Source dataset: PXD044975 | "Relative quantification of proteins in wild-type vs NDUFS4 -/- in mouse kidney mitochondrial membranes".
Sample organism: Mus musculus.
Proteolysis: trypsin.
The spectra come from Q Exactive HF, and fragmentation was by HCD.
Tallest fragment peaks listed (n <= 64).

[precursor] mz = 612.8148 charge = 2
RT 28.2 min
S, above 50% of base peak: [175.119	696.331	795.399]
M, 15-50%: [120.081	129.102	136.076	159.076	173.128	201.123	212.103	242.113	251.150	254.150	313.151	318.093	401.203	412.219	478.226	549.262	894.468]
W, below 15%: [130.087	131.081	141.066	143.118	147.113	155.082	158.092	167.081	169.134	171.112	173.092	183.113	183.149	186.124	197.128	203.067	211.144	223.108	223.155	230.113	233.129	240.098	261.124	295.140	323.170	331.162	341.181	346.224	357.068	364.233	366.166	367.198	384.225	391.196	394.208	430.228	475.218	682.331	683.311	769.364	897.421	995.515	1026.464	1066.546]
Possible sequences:
#1 ASATVVFASTDR - 99%
PTMs: none
Molecular formula: C52H85N15O19
Intensity explained: 56%
Bonds covered: 9 of 11
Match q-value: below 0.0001
From protein: Short-chain specific acyl-CoA dehydrogenase, mitochondrial (Acads, Q07417)
Position in protein: 192-203
Measured neutral mass: 1223.615 Da
Order taken from the database: A1-S2, T10-D11
Explained peaks: 175.119 is y1, 391.196 is y3, 478.226 is y4, 549.262 is y5, 696.331 is y6, 795.399 is y7, 894.468 is y8, 995.515 is y9, 1066.546 is y10, 159.076 is b2, 230.113 is b3, 331.162 is b4, 430.228 is b5, 158.092 is y1-NH3, 141.066 is b2-H2O, 212.103 is b3-H2O, 313.151 is b4-H2O, 412.219 is b5-H2O, 131.081 is a2, 155.082 is int(AT-H2O), 173.092 is int(AT), 173.128 is int(TV-CO), 183.113 is int(TV-H2O), 201.123 is int(TV), 120.081 is immonium F